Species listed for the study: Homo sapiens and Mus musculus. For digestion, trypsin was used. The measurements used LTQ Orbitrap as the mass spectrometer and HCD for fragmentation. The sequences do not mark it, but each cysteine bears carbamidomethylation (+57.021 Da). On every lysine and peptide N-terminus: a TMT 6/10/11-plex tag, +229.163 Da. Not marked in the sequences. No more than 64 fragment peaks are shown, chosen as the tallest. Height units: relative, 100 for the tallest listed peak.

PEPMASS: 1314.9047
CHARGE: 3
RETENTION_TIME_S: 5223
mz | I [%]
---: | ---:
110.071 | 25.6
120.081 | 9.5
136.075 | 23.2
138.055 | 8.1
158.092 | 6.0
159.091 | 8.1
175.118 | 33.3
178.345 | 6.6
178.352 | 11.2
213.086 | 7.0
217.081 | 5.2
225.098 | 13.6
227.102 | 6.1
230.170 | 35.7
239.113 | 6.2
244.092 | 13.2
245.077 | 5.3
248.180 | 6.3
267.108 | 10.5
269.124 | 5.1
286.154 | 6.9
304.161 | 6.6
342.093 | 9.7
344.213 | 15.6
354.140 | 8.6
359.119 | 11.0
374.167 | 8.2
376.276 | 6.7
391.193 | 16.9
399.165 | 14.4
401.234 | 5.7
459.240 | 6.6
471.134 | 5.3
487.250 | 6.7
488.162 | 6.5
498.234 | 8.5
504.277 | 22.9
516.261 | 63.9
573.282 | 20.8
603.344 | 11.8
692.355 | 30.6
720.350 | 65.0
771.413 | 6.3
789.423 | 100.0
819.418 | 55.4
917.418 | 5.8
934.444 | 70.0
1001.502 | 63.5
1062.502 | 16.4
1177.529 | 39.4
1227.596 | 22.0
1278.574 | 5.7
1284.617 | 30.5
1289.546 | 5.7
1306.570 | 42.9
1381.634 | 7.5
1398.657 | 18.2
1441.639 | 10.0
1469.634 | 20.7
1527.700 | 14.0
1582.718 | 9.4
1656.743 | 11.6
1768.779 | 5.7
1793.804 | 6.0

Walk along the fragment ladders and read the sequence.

Precursor: m/z 1314.9047; charge: 3+; neutral mass: 3941.692 Da.

For the y series, read from the C-terminus and start from water plus a proton (19.018):
y1 175.118: +156.100 = R
y2 304.161: +129.043 = E
y3 391.193: +87.032 = S
y4 504.277: +113.084 = L/I
y5 603.344: +99.067 = V
y6 789.423: +186.079 = W
y8 1001.502: +212.079 = a gap that fits D + P (order open)
y10 1227.596: +226.094 = a gap that fits E + P (order open)
y11 1284.617: +57.021 = G
y12 1398.657: +114.040 = N
y13 1527.700: +129.043 = E
y14 1656.743: +129.043 = E
y15 1793.804: +137.061 = H
Intact peptide (MH+) less the final y ion: 2148.90 = an unread stretch

Reading from the N-terminal end, the b series starts at a proton (1.007):
b1 344.213: +343.206 = N with the terminal +229.16
b2 401.234: +57.021 = G
b3 516.261: +115.027 = D
b4 573.282: +57.021 = G
b5 720.350: +147.068 = F
b6 819.418: +99.068 = V
b7 934.444: +115.026 = D
b8 1062.502: +128.058 = Q
b9 1177.529: +115.027 = D
b10 1306.570: +129.041 = E
b11 1469.634: +163.064 = Y
b12 1582.718: +113.084 = L/I
b(n) 1768.779: +186.061 = a gap that fits W, or A + D, or E + G (order open)

From b 1768.779, y 1793.804 and the neutral mass: 381.12 = an unread stretch

These singly charged ions give only part of the sequence: NGDGFVDQDEYL[186.061 Da][381.12 Da]HEENG[226.094 Da][212.079 Da]WVLSER. L = Leu or Ile.

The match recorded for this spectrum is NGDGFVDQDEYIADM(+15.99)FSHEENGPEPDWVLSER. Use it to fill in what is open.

The gap of 186.061 is AD, calculated 186.064.
The gap of 381.12 is M(+15.99)FS, calculated 381.136.
The gap of 226.094 is PE, calculated 226.095.
The gap of 212.079 is PD, calculated 212.080.
The whole peptide comes to 3941.717 Da, against 3941.692 measured.

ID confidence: high, 99%
What each peak is: 789.423 y6, 934.444 b7, 720.350 b5, 516.261 b3, 1001.502 y8, 819.418 b6, 1306.570 b10, 1177.529 b9, 230.170 tag ion, 175.118 y1, 692.355 a5, 1284.617 y11, 110.071 H immonium, 136.075 Y immonium, 504.277 y4, 1227.596 y10, 573.282 b4, 1469.634 b11, 1398.657 y12, 391.193 y3, 1062.502 b8, 344.213 b1, 399.165 internal PDW, 1527.700 y13, 225.098 internal SH, 244.092 internal DQ, 603.344 y5, 1656.743 y14, 359.119 internal DQD, 267.108 internal HE, 1441.639 a11, 120.081 F immonium, 1582.718 b12, 354.140 internal SHE, 498.234 internal PDWV, 374.167 y3-NH3, 159.091 W immonium, 1381.634 y12-NH3, 213.086 internal PD, 286.154 y2-H2O, 487.250 y4-NH3, 304.161 y2, 488.162 internal DQDE, 771.413 y6-H2O, 239.113 internal HE-CO, 227.102 internal PE, 1793.804 y15, 158.092 y1-NH3, 917.418 b7-NH3, 1289.546 b10-NH3, 1768.779 b14, 1278.574 a10, 401.234 b2, 245.077 internal DE, 217.081 internal SE, 269.124 internal NGP